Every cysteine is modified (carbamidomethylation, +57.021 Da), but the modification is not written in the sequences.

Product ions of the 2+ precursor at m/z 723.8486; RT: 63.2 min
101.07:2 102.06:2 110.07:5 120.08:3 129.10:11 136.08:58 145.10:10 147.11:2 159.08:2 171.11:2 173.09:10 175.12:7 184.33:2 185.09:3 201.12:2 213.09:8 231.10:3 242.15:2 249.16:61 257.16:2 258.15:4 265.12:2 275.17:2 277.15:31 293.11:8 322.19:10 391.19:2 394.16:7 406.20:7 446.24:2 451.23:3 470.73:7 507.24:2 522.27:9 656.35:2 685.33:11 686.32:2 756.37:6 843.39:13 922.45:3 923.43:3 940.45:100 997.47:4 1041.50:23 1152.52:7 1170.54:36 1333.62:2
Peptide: LYETPSAYAEFR (99%)
Formula: C67H95N15O21
Mass error: -0.0 ppm
Explained intensity: 86%
Bonds covered: 11 of 11
Precursor neutral mass: 1445.683 Da
Labelled peaks:
102.06  Imm-E
120.08  Imm-F
136.08  Imm-Y
159.08  int(SA)
175.12  y1
185.09  int(PS)
213.09  int(ET-18)
231.10  int(ET)
249.16  a2
265.12  int(YE-28)
277.15  b2
293.11  int(YE)
322.19  y2
394.16  int(YET)
406.20  b3
451.23  y3
470.73  y8(2+)
507.24  b4
522.27  y4
685.33  y5
756.37  y6
843.39  y7
922.45  y8-18
923.43  y8-17
940.45  y8
1041.50  y9
1152.52  y10-18
1170.54  y10
1333.62  y11

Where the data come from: In terms of species, the sample is from Streptococcus mutans serotype C. Sample conditions: material: cytoplasmic membrane; medium: Terleckyj defined medium; genotype: srtA deletion. Protease used: trypsin. Run on Q Exactive HF.